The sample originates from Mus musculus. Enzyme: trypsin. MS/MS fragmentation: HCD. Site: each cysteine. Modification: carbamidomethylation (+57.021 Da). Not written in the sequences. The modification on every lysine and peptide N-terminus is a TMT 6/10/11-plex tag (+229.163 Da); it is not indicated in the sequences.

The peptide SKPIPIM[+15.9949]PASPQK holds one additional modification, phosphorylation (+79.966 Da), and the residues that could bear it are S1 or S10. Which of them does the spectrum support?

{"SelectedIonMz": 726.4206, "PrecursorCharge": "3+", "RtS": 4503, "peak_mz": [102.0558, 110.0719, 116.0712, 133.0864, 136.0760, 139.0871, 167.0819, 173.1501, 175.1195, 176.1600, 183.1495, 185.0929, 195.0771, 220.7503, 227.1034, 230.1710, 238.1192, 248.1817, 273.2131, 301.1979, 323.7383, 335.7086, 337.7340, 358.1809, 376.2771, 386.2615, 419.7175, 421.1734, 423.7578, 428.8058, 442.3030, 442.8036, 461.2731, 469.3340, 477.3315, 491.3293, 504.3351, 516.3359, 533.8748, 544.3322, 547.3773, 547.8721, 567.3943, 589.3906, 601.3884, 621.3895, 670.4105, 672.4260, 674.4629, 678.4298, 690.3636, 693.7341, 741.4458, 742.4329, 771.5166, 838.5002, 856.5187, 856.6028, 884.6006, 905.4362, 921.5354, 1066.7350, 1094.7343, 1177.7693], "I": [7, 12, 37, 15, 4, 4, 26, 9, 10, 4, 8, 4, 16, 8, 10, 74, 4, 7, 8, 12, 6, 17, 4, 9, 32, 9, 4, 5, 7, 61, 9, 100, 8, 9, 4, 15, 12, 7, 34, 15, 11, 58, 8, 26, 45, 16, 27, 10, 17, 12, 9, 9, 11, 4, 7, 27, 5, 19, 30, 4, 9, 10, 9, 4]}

The answer is S10, corresponding to SKPIPIM[+15.9949]PAS[+79.9663]PQK. The observation of b4^2 at 442.8036, b6^2 at 547.8721 and b4 at 884.6006 is consistent with S10 and inconsistent with S1.

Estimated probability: 0.99
Fragment assignments:
442.8036  b4^2
230.1710  intact tag
547.8721  b6^2
601.3884  y3
376.2771  y1
884.6006  b4
670.4105  y4-98
838.5002  y6-98
856.6028  a4
335.7086  y4-98^2
674.4629  b2
621.3895  b7^2
491.3293  b5^2
301.1979  y3^2
504.3351  y2
741.4458  y5-98
1066.7350  a6
358.1809  int PIM[+15.9949]
386.2615  b3^2
1094.7343  b6
771.5166  b3
337.7340  b2^2
1177.7693  b7-64